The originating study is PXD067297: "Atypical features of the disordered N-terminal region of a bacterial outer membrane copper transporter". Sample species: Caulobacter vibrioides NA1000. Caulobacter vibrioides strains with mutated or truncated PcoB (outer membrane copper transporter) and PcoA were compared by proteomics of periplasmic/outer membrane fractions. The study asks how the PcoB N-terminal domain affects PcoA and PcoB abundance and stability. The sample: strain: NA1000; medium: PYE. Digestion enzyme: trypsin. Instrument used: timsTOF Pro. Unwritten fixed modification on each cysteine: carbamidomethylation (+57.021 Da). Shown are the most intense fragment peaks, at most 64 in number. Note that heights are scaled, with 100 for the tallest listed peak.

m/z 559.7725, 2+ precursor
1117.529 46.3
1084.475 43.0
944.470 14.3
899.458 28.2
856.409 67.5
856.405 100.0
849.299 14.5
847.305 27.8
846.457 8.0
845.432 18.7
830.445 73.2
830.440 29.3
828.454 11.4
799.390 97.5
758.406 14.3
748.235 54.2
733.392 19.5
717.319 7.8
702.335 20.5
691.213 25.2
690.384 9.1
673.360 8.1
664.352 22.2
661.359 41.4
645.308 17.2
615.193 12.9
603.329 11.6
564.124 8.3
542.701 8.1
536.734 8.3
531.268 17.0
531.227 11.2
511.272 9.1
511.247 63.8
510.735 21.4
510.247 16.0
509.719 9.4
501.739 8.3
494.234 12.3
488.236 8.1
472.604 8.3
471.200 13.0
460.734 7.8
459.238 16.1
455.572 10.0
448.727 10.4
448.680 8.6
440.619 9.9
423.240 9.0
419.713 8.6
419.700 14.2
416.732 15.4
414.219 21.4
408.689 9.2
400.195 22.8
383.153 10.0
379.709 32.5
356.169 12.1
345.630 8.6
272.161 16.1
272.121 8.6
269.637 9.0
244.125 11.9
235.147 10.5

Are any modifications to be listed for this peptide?
None to report.

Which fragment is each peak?
235.147: a2
400.195: y7^2+
510.247: y9^2+
531.268: y4
645.308: y5
702.335: y6
799.390: y7
856.409: y8

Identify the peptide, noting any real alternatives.
1. VYGPGNCVPR | firm